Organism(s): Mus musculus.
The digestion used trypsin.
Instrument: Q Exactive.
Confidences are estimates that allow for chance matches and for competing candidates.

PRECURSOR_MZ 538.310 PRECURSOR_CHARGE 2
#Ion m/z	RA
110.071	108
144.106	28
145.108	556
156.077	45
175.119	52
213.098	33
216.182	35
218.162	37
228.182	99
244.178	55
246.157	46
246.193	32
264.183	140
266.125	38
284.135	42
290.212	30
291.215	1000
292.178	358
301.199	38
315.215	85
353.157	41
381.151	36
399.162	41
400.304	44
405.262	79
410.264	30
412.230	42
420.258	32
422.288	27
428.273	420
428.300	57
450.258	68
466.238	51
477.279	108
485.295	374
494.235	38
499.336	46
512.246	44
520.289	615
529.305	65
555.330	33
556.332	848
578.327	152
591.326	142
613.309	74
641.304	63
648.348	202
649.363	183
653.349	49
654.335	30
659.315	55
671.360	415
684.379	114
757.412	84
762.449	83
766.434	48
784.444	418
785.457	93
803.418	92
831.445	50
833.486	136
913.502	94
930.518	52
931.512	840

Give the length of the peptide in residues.
Its length is 7 residues.

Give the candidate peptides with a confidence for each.
(itraq4)-FLDAGHK(itraq4)
ID confidence: confident
Other possibilities: -

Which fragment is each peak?
110.07 -> immonium H, 145.11 -> intact tag, 264.18 -> a1, 266.13 -> int AGH, 291.22 -> y1, 292.18 -> b1, 381.15 -> int DAGH, 405.26 -> b2, 410.26 -> y2-H2O, 428.27 -> y2, 485.30 -> y3, 520.29 -> b3, 529.31 -> precursor-H2O 2+, 556.33 -> y4, 591.33 -> b4, 648.35 -> b5, 653.35 -> y5-H2O, 654.34 -> y5-NH3, 671.36 -> y5, 766.43 -> y6-H2O, 784.44 -> y6

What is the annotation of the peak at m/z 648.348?
Identity of m/z 648.348: b5 - the first 5 residues (FLDAG), charge 1+.

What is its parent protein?
Protein disulfide-isomerase A3 (Pdia3, P27773), residues 290 to 296.

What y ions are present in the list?
y1, y2, y3, y4, y5 and y6.